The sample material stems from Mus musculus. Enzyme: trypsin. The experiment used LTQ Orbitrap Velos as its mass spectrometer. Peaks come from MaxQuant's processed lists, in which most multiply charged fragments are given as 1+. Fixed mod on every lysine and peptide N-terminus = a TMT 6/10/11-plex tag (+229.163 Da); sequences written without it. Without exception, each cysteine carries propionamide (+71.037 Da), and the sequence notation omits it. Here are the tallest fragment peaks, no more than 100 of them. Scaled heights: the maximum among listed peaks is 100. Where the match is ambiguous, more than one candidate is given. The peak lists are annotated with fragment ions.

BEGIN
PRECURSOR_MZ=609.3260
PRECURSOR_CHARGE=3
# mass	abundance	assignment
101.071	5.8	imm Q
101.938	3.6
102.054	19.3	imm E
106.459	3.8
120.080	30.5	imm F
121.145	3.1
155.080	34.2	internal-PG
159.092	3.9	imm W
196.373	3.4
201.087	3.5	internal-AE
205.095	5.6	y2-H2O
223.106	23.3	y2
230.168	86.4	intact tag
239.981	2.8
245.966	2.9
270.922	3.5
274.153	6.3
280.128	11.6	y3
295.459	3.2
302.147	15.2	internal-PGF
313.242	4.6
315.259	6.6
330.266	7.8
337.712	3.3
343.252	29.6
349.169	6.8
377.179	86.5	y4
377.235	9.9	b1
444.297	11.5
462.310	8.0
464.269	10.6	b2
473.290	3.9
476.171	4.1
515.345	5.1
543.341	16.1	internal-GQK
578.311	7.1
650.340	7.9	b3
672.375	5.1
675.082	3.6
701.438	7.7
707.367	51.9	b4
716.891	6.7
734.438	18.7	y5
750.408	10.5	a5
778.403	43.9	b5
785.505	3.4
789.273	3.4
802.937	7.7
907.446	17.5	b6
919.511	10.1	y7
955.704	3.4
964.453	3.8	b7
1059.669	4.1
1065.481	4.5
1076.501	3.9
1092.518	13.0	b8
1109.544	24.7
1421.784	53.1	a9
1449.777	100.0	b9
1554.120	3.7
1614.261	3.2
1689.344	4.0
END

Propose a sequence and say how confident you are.
FSWGAEGQKPGFG - confident